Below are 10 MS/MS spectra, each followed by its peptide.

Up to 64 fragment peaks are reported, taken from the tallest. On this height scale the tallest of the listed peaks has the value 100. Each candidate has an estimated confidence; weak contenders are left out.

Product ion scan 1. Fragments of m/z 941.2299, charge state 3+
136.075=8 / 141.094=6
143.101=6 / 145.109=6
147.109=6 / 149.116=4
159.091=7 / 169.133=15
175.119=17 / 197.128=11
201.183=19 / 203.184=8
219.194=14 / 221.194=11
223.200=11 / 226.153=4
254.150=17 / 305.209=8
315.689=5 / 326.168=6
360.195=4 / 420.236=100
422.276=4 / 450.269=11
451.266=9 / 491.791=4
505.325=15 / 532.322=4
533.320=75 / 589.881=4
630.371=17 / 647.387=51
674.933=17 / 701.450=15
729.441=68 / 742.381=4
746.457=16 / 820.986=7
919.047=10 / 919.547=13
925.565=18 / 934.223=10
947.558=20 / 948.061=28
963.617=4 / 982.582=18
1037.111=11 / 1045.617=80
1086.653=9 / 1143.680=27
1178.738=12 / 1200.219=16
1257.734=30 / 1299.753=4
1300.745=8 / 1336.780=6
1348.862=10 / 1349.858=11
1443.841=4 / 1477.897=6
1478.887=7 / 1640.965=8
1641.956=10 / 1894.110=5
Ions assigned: y1 +R (175.119), y3 +YL (451.266), y5 +PV (647.387), y6 +V (746.457), y7²⁺ +K(+304.21) (589.881), y9 +GL (1348.862), y9²⁺ (674.933), y10 +E (1477.897), y11 +Y (1640.965), y11²⁺ (820.986), y13²⁺ +PV (919.047), y14 +G (1894.110), y14²⁺ (947.558), y16²⁺ +PV (1045.617), y18²⁺ +PV (1143.680), y19²⁺ +L (1200.219), b1 +(+304.21)-D (420.236), b2 +L (533.320), b3 +P (630.371), b4 +V (729.441), b6 +PV (925.565), b7 +G (982.582), b14²⁺ (1037.111), b15²⁺ +V (1086.653), y4-H2O (532.322), b18-NH3²⁺ (1257.734), a2 (505.325), a4 (701.450), precursor-H2O³⁺ (934.223), int(PV-CO) (169.133), int(PV) (197.128), int(PVG) (254.150), int(PVPVG) (450.269), Imm-Y (136.075), y13²⁺+i (919.547), y14²⁺+i (948.061), y9+i (1349.858), y11+i (1641.956)
Best hit: (+304.21)-DLPVPVGPVYEGLK(+304.21)VPVYLR picked at isotope +3
Estimated confidence: secure
Competing matches: -
Bonds covered: 14 of 19 | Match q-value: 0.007

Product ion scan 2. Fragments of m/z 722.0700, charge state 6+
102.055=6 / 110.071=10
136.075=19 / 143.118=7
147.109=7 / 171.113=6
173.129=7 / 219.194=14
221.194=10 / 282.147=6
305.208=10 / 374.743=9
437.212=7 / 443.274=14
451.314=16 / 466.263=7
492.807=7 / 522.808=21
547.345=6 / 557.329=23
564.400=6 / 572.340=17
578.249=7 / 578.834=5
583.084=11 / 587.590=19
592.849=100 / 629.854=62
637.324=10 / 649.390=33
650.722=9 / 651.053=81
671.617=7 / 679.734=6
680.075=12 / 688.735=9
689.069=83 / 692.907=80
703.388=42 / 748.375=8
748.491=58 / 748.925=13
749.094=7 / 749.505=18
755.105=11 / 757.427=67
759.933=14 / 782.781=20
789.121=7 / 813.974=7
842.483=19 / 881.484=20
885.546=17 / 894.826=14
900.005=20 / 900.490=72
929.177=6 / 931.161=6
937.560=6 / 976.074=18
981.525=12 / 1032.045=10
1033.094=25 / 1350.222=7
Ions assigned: y1 +K(+304.21) (451.314), y2 +I (564.400), y4 +PS (748.491), y4²⁺ (374.743), y5 +H (885.546), y5²⁺ (443.274), y6²⁺ +V (492.807), y7²⁺ +E (557.329), y8²⁺ +A (592.849), y9²⁺ +I (649.390), y10²⁺ +S (692.907), y11²⁺ +E (757.427), y12²⁺ +L (813.974), y13²⁺ +G (842.483), y14²⁺ +D (900.005), y15²⁺ +Y (981.525), y16²⁺ +T (1032.045), b6²⁺ (466.263), b7²⁺ +L (522.808), b8²⁺ +V (572.340), b9²⁺ +D (629.854), b10²⁺ +F (703.388), b11²⁺ +L (759.933), b12²⁺ +K(+304.21) (976.074), b12³⁺ (651.053), b13²⁺ +N (1033.094), b13³⁺ (689.069), b15³⁺ +PT (755.105), b18³⁺ +TYD (881.484), b19²⁺ +G (1350.222), b19³⁺ (900.490), y11-NH3²⁺ (748.925), int(GL-CO) (143.118), int(GL) (171.113), int(AEVH) (437.212), int(K(+304.21)N) (547.345), Imm-E (102.055), Imm-H (110.071), Imm-Y (136.075)
Best hit: (+304.21)-RDNIAGLVDFLK(+304.21)NPTTYDGLESIAEVHPSIK(+304.21) picked at isotope +2
Estimated confidence: secure
Competing matches: -
Bonds covered: 23 of 30 | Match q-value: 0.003

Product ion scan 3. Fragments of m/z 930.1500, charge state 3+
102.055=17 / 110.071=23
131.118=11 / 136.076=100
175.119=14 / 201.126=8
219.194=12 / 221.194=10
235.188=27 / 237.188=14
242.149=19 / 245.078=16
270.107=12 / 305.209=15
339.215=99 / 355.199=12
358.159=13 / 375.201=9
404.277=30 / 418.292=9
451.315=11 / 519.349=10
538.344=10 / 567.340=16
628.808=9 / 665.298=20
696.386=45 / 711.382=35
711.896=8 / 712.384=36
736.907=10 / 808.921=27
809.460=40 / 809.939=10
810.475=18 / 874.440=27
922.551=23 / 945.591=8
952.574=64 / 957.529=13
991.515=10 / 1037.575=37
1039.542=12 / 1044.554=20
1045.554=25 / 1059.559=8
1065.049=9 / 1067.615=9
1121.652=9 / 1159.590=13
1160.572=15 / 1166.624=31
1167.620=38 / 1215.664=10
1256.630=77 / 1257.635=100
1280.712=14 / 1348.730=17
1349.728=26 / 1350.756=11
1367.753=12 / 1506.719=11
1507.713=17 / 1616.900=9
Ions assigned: y1 +R (175.119), y5 (711.382), y6 +Y (874.440), y8 +GL (1044.554), y9 +D (1159.590), y10 +P (1256.630), y10²⁺ (628.808), y12 +SY (1506.719), b1 +(+304.21)-V (404.277), b2 +Y (567.340), b3 +E (696.386), b4 +I (809.460), b5 +L (922.551), b6 +D (1037.575), b7 +E (1166.624), b9-H2O (1348.730), int(PDG) (270.107), int(LDE) (358.159), Imm-E (102.055), Imm-Y (136.076), intact tag (305.209), y5+i (712.384), y8+i (1045.554), b7+i (1167.620), y10+i (1257.635), b9-H2O+i (1349.728), y12+i (1507.713)
Best hit: (+304.21)-VYEILDEISYPDGLYPYYLR picked at isotope +3
Estimated confidence: secure
Competing matches: -
Bonds covered: 14 of 19 | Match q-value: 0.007

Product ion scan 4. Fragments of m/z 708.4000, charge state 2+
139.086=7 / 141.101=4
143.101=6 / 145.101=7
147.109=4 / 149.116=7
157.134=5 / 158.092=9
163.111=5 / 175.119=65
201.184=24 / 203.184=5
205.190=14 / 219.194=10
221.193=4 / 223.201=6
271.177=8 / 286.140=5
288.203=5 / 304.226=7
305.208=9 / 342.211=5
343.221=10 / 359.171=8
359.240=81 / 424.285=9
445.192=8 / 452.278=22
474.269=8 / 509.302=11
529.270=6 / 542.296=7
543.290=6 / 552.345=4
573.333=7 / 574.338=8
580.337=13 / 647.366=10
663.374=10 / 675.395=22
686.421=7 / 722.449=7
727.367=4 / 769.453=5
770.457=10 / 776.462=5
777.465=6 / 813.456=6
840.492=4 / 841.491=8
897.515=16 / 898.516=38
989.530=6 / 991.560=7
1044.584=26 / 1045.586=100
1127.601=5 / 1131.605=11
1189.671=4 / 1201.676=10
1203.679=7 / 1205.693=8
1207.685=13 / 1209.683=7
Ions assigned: y1 +R (175.119), y2 +L (288.203), y3 +A (359.240), y4 +D (474.269), y5 +V (573.333), y6 +I (686.421), b1 +(+304.21)-F (452.278), b2 +G (509.302), b3 +A (580.337), b4 +M(+15.99) (727.367), y1-NH3 (158.092), y2-NH3 (271.177), y3-NH3 (342.211), y7-CH4SO (769.453), y8-CH4SO (840.492), y9-CH4SO (897.515), b4-CH4SO (663.374), b5-CH4SO (776.462), a1 (424.285), a3 (552.345), int(VDA) (286.140), y5+i (574.338), y7-CH4SO+i (770.457), b5-CH4SO+i (777.465), y8-CH4SO+i (841.491), y9-CH4SO+i (898.516)
Best hit: (+304.21)-FGAM(+15.99)IVDALR picked at isotope +3
Estimated confidence: secure
Competing matches: -
Bonds covered: 9 of 9

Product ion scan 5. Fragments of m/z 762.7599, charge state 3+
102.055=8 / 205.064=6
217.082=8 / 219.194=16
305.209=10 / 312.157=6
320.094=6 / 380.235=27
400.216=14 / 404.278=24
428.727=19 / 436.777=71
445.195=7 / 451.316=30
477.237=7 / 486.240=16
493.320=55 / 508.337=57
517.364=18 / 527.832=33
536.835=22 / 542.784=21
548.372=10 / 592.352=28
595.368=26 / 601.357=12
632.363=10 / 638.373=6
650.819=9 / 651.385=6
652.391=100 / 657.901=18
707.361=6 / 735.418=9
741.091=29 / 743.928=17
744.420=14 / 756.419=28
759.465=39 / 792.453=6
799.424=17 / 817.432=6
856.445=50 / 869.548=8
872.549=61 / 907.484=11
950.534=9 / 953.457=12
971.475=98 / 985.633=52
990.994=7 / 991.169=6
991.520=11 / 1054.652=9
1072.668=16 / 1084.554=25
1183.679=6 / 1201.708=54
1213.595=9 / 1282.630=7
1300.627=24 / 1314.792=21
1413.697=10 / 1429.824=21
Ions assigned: y1 +K(+304.21) (451.316), y2 +G (508.337), y3 +S (595.368), y4 +G (652.391), y5 +M(+15.99) (799.424), y5²⁺ (400.216), y6 +G (856.445), y6²⁺ (428.727), y7 +D (971.475), y7²⁺ (486.240), y8 +I (1084.554), y8²⁺ (542.784), y9 +E (1213.595), y10 +S (1300.627), y10²⁺ (650.819), y11 +L (1413.697), y11²⁺ (707.361), b1 +(+304.21)-V (404.278), b2 +I (517.364), b4 +NQ (759.465), b5 +I (872.549), b6 +L (985.633), b7 +S (1072.668), b8 +E (1201.708), b9 +I (1314.792), b10 +D (1429.824), y6-CH4SO (792.453), y7-H2O (953.457), y7-H2O²⁺ (477.237), y10-H2O (1282.630), b7-H2O (1054.652), precursor-CH4SO³⁺ (741.091), precursor-H2O³⁺ (756.419), int(GM(+15.99)) (205.064), int(SE) (217.082), Imm-E (102.055), intact tag (305.209)
Best hit: (+304.21)-VINQILSEIDGM(+15.99)GSGK(+304.21) picked at isotope +1
Estimated confidence: secure
Competing matches: -
Bonds covered: 14 of 15 | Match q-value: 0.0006

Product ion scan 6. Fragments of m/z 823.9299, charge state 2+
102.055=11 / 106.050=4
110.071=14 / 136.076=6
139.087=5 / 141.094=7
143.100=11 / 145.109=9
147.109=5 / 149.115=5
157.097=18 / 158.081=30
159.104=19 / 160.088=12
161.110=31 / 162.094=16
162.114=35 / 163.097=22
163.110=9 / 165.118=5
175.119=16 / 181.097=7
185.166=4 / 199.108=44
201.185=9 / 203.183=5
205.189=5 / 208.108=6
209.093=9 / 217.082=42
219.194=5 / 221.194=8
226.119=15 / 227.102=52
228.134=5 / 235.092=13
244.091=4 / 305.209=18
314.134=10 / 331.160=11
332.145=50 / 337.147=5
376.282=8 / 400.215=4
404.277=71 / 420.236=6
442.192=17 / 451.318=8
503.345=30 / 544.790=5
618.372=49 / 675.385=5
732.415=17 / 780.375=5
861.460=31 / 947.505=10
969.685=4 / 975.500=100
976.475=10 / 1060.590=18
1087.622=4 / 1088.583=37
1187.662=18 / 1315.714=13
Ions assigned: y1 +S (106.050), y2 +Q(+0.98) (235.092), y3 +P (332.145), b1 +(+304.21)-V (404.277), b2 +V (503.345), b3 +D (618.372), b4 +G (675.385), b5 +G (732.415), b6 +E (861.460), b7 +N (975.500), b8 +L (1088.583), b9 +V (1187.662), b10 +Q (1315.714), y2-H2O (217.082), y3-H2O (314.134), y4-H2O (442.192), a1 (376.282), a7 (947.505), a8 (1060.590), int(PQ(+0.98)-CO) (199.108), int(QP) (226.119), int(PQ(+0.98)) (227.102), int(NL) (228.134), int(EN) (244.091), Imm-E (102.055), intact tag (305.209)
Best hit: (+304.21)-VVDGGENLVQPQ(+0.98)S
Estimated confidence: probable
Competing matches: -
Bonds covered: 12 of 12

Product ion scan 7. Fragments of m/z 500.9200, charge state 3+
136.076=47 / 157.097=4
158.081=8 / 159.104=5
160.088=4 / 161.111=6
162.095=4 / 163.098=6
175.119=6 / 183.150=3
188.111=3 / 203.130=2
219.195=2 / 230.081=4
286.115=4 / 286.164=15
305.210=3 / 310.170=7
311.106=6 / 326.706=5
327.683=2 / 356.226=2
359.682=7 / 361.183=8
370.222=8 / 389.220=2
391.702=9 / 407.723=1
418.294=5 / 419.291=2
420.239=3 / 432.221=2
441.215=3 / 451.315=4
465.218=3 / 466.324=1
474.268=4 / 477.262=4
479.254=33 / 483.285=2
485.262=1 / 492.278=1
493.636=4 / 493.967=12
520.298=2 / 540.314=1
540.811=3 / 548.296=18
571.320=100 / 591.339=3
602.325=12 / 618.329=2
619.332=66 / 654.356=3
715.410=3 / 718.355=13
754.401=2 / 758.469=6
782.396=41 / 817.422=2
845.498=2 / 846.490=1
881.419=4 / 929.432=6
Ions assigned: y1 +R (175.119), y3 +AD (361.183), y4 +I (474.268), y5 +P (571.320), y5²⁺ (286.164), y6 +M(+15.99) (718.355), y6²⁺ (359.682), y7 +Y (881.419), y7²⁺ (441.215), b1 +(+304.21)-D (420.239), b2 +G (477.262), b3 +A (548.296), b4 +A (619.332), b5 +Y (782.396), b6 +M(+15.99) (929.432), y6-CH4SO (654.356), y6-CH4SO²⁺ (327.683), y7-CH4SO (817.422), a3 (520.298), a4 (591.339), a5 (754.401), precursor-CH4SO³⁺ (479.254), int(YM(+15.99)) (311.106), Imm-Y (136.076), intact tag (305.210)
Best hit: (+304.21)-DGAAYM(+15.99)PIADR picked at isotope +1
Estimated confidence: secure
Competing matches: -
Bonds covered: 9 of 10 | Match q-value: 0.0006

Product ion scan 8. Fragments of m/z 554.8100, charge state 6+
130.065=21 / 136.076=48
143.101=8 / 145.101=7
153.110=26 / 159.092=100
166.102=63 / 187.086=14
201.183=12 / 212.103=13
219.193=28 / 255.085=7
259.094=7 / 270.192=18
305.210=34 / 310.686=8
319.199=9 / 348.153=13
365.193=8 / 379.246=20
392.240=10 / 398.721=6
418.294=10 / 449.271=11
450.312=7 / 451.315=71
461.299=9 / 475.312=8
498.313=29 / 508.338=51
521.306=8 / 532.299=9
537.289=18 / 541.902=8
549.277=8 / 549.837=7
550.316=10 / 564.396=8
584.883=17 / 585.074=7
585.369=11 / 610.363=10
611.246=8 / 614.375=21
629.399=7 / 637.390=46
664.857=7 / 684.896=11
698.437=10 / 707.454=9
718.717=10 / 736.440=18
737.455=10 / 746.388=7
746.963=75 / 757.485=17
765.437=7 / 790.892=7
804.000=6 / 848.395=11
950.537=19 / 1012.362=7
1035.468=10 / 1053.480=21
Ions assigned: y1 +K(+304.21) (451.315), y2 +G (508.338), y3 +E (637.390), y3²⁺ (319.199), y4 +V (736.440), y5²⁺ +K(+304.21) (584.883), y7²⁺ +NL (698.437), y8²⁺ +P (746.963), y8³⁺ (498.313), b1 +(+304.21)-S (392.240), b2 +G (449.271), b3 +T (550.316), b7 (1053.480), y3-NH3²⁺ (310.686), b3-H2O (532.299), b7-H2O (1035.468), int(PN) (212.103), int(PNLK(+304.21)) (757.485), Imm-Y (136.076), Imm-W (159.092), intact tag (305.210)
Best hit: (+304.21)-SGTSWDDWLYTTLPNLK(+304.21)VEGK(+304.21) picked at isotope +1
Estimated confidence: secure
Competing matches: -
Bonds covered: 11 of 20 | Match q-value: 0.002

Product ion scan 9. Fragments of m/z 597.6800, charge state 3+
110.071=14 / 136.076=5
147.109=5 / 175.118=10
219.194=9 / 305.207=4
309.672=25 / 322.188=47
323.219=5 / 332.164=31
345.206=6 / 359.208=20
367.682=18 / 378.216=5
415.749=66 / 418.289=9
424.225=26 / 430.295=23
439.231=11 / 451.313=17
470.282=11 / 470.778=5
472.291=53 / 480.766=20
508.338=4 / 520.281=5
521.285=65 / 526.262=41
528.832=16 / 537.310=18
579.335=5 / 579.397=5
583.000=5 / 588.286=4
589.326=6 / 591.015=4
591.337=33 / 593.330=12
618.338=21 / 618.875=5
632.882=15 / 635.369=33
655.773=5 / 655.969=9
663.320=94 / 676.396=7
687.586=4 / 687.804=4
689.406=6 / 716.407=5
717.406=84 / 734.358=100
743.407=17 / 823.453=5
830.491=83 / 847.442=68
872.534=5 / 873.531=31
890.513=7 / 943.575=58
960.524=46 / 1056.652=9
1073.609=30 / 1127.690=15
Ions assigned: y1 +R (175.118), y3 +YT (439.231), y4 +S (526.262), y5 +H (663.320), y5²⁺ (332.164), y6 +A (734.358), y6²⁺ (367.682), y7 +L (847.442), y7²⁺ (424.225), y8 +L (960.524), y8²⁺ (480.766), y9 +L (1073.609), y9²⁺ (537.310), y11²⁺ +PV (635.369), b2 +(+304.21)-TD (521.285), b3 +P (618.338), b4 +V (717.406), b5 +L (830.491), b6 +L (943.575), b7 +L (1056.652), b8 +A (1127.690), b9²⁺ +H (632.882), b10²⁺ +S (676.396), precursor-H2O³⁺ (591.337), int(LAH) (322.188), Imm-H (110.071), Imm-Y (136.076)
Best hit: (+304.21)-TDPVLLLAHSYTR picked at isotope +1
Estimated confidence: secure
Competing matches: -
Bonds covered: 10 of 12 | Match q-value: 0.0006

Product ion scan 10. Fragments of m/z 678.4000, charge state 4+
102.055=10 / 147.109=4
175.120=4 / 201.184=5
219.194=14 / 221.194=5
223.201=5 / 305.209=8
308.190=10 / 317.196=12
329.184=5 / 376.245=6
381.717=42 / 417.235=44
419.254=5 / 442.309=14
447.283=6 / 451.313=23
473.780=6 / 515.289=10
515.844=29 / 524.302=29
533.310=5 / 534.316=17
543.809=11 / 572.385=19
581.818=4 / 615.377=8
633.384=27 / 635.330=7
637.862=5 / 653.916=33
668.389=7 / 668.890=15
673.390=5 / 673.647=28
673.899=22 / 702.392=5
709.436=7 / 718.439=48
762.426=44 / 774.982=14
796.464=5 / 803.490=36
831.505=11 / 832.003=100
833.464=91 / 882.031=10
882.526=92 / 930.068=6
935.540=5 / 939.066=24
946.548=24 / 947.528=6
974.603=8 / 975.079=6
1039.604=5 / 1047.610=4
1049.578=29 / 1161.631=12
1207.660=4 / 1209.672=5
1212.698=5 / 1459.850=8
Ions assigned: y1 +K(+304.21) (451.313), y2²⁺ +K(+304.21) (442.309), y3²⁺ +F (515.844), y4²⁺ +L (572.385), y5²⁺ +Y (653.916), y6²⁺ +E (718.439), y7²⁺ +I (774.982), y8²⁺ +G (803.490), y9²⁺ +G (832.003), y10²⁺ +T (882.526), y11²⁺ +L (939.066), b1 +(+304.21)-A (376.245), b2 +A (447.283), b3 +S (534.316), b4 +V (633.384), b5 +E (762.426), b6 +A (833.464), b7 +L (946.548), b10 +TGG (1161.631), y6-H2O²⁺ (709.436), y11-H2O²⁺ (930.068), b4-H2O (615.377), precursor-H2O⁴⁺ (673.647), precursor-NH3⁴⁺ (673.899), Imm-E (102.055), intact tag (305.209)
Best hit: (+304.21)-AASVEALTGGIEYLFK(+304.21)K(+304.21) picked at isotope +1
Estimated confidence: secure
Competing matches: -
Bonds covered: 16 of 16 | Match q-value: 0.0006

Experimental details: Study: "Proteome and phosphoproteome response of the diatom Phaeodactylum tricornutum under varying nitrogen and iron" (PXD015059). The sample was sourced from Phaeodactylum tricornutum. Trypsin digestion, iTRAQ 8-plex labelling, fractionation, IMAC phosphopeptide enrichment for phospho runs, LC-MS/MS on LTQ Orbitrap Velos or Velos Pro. Digestion of the proteins employed trypsin. Tandem mass spectra were obtained on LTQ Orbitrap Velos.